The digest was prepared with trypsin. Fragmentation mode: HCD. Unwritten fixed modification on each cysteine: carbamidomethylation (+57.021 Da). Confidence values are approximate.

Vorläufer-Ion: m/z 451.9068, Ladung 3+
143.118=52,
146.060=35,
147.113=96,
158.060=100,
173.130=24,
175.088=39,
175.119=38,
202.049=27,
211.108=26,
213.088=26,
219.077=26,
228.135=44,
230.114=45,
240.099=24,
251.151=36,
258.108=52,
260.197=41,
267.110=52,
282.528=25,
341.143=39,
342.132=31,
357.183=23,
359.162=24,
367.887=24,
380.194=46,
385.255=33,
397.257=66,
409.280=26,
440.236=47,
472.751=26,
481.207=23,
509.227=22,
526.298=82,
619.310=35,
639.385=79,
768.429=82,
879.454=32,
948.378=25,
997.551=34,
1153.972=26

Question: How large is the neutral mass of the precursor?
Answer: Applying (m/z − 1.00728) × 3 yields 1352.699 Da.

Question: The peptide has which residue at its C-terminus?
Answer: The residue is lysine (K).

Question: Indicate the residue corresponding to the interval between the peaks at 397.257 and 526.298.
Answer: That is a gap of 129.041, so it matches glutamate (E) (residue mass 129.043).

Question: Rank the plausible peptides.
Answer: VQETQEIEHIK
Chance of being right: 99%

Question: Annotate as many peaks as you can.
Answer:
- y1, 147.113
- b2-NH3, 211.108
- b2, 228.135
- internal TQ, 230.114
- internal QE-H2O, 240.099
- internal HI, 251.151
- internal QE, 258.108
- y2, 260.197
- internal EH, 267.110
- internal IEH, 380.194
- y3, 397.257
- y7-NH3(2+), 440.236
- y4, 526.298
- y10-NH3(2+), 619.310
- y5, 639.385
- y6, 768.429
- y7-NH3, 879.454

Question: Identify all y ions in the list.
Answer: y1, y2, y3, y4, y5 and y6.

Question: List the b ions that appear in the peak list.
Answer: b2.

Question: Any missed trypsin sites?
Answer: No.

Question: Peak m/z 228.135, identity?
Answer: It is b2 at m/z 228.135: the first 2 residues (VQ), charge 1+.